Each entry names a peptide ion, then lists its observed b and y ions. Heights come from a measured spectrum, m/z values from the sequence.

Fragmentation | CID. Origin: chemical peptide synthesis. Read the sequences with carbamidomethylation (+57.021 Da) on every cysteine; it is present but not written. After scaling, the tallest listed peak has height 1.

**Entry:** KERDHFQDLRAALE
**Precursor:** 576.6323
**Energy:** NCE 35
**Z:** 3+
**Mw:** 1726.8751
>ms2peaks
790.918(1.000) = b13++
528.747(0.778) = b8++
529.273(0.778) = b4
734.376(0.488) = b12++
672.404(0.479) = y6
600.312(0.439) = y10++
787.431(0.401) = y7
800.397(0.387) = y13++
915.489(0.305) = y8
407.204(0.294) = b6++
735.876(0.228) = y12++
559.320(0.226) = y5
471.233(0.215) = b7++
666.332(0.204) = b5
531.783(0.151) = y9++
333.670(0.117) = b5++
261.145(0.079) = y2
1062.558(0.076) = y9
1056.486(0.068) = b8
663.339(0.054) = b10++
458.248(0.048) = y8++
698.858(0.041) = b11++
813.400(0.032) = b6
657.826(0.028) = y11++
414.246(0.022) = b3
403.219(0.018) = y4
1199.617(0.015) = y10
394.219(0.014) = y7++
585.289(0.010) = b9++
265.140(0.009) = b4++
258.145(0.005) = b2
280.164(0.003) = y5++
1314.644(0.003) = y11
1169.570(0.002) = b9
END

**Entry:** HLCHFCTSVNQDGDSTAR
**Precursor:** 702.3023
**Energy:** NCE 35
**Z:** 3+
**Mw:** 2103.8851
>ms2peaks
692.798(1.000) = b11++
963.413(0.311) = y9
571.747(0.267) = b9++
606.284(0.233) = y6
721.311(0.197) = y7
628.769(0.187) = b10++
750.311(0.182) = b12++
522.213(0.146) = b8++
478.697(0.122) = b7++
849.370(0.121) = y8
1142.487(0.095) = b9
434.236(0.094) = y4
549.263(0.087) = y5
428.173(0.069) = b6++
1062.481(0.068) = y10
548.240(0.067) = b4
482.210(0.065) = y9++
779.334(0.063) = y14++
575.260(0.061) = y11++
695.308(0.054) = b5
836.336(0.051) = b14++
965.894(0.044) = b17++
927.878(0.044) = y16++
1256.530(0.041) = b10
956.387(0.040) = b7
1149.513(0.038) = y11
984.420(0.037) = y17++
251.150(0.034) = b2
425.188(0.034) = y8++
879.852(0.032) = b15++
411.181(0.031) = b3
855.339(0.031) = b6
625.784(0.029) = y12++
1043.419(0.029) = b8
348.158(0.028) = b5++
274.624(0.027) = b4++
778.822(0.022) = b13++
847.863(0.021) = y15++
275.135(0.020) = y5++
246.156(0.019) = y2
930.375(0.019) = b16++
347.204(0.019) = y3
1250.561(0.019) = y12
361.159(0.013) = y7++
303.646(0.008) = y6++
1410.591(0.005) = y13
1557.660(0.003) = y14
END

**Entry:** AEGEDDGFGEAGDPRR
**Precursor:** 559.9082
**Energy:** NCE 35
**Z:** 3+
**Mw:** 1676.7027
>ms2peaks
739.319(1.000) = y14++
646.287(0.144) = y12++
531.260(0.069) = y10++
201.087(0.052) = b2
588.773(0.046) = y11++
710.808(0.041) = y13++
428.273(0.036) = y3
429.215(0.026) = y8++
214.640(0.020) = y3++
502.178(0.013) = b5
502.749(0.013) = y9++
803.840(0.013) = y15++
387.151(0.010) = b4
543.300(0.009) = y4
258.108(0.008) = b3
336.183(0.007) = y6++
617.205(0.005) = b6
1250.444(0.004) = b13
400.704(0.003) = y7++
300.664(0.003) = y5++
272.154(0.003) = y4++
671.358(0.003) = y6
752.303(0.003) = b15++
821.295(0.003) = b8
600.321(0.002) = y5
175.119(0.002) = y1
674.226(0.002) = b7
1007.359(0.001) = b10
878.316(0.001) = b9
331.220(0.001) = y2
857.422(0.001) = y8
800.401(0.001) = y7
1078.396(0.001) = b11
1004.491(0.001) = y9
1061.512(0.001) = y10
166.114(0.001) = y2++
1135.417(0.001) = b12
1176.539(0.001) = y11
END

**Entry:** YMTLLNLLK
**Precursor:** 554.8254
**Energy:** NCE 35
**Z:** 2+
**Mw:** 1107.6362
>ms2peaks
814.540(1.000) = y7
600.408(0.233) = y5
295.111(0.226) = b2
713.492(0.138) = y6
487.324(0.110) = y4
945.580(0.097) = y8
396.159(0.077) = b3
509.243(0.056) = b4
962.538(0.046) = b8
622.327(0.043) = b5
260.197(0.030) = y2
373.281(0.029) = y3
407.773(0.025) = y7++
849.454(0.023) = b7
473.294(0.012) = y8++
736.370(0.008) = b6
357.250(0.007) = y6++
244.166(0.005) = y4++
END